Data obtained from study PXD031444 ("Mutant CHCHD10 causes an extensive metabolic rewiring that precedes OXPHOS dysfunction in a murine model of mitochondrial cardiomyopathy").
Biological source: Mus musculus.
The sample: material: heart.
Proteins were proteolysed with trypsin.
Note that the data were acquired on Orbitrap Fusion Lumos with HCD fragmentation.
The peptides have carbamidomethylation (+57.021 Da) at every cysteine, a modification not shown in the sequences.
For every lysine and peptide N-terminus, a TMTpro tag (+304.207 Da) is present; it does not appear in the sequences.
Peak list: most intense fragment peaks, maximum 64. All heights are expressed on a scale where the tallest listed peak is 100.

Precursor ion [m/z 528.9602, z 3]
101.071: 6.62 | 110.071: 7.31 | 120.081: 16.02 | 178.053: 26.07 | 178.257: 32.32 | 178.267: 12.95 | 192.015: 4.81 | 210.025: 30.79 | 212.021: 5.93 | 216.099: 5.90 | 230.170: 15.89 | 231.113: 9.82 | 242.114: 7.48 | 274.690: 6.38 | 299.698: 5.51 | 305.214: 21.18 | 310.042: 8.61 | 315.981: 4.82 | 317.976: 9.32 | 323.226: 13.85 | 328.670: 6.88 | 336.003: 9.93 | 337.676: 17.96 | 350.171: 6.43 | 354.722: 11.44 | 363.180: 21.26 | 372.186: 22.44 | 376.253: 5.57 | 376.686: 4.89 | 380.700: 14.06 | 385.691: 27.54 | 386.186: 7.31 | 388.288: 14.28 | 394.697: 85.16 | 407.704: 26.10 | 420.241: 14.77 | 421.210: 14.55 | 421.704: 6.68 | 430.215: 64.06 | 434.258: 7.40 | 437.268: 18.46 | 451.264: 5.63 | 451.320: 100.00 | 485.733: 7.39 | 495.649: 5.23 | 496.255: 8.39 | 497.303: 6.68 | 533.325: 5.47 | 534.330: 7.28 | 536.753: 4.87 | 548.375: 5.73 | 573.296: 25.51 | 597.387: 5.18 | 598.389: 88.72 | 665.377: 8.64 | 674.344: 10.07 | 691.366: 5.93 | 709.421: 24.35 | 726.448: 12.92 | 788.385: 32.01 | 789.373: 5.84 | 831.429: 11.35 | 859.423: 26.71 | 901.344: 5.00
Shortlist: {"DH[+15.9949]TNAQFK": "90%"}
Calculated mass: 1583.8553 Da
Error: +2.2 ppm
Intensity explained: 60%
Source protein: NADH dehydrogenase [ubiquinone] iron-sulfur protein 3, mitochondrial (Ndufs3, Q9DCT2)
Residues: 101-108
Species: Mus musculus
Order not shown by the fragments: none
Fragment matches:
| m/z | ion |
|---|---|
| 101.071 | Q immonium |
| 110.071 | H immonium |
| 120.081 | F immonium |
| 216.099 | internal-TN |
| 299.698 | y2²⁺ |
| 305.214 | whole tag |
| 328.670 | b3-H2O²⁺ |
| 337.676 | b3²⁺ |
| 385.691 | b4-H2O²⁺ |
| 386.186 | b4-NH3²⁺ |
| 394.697 | b4²⁺ |
| 420.241 | b1 |
| 421.210 | b5-H2O²⁺ |
| 421.704 | b5-NH3²⁺ |
| 430.215 | b5²⁺ |
| 451.320 | y1 |
| 485.733 | b6-NH3²⁺ |
| 573.296 | b2 |
| 598.389 | y2 |
| 674.344 | b3 |
| 709.421 | y3-NH3 |
| 726.448 | y3 |
| 788.385 | b4 |
| 831.429 | a5 |
| 859.423 | b5 |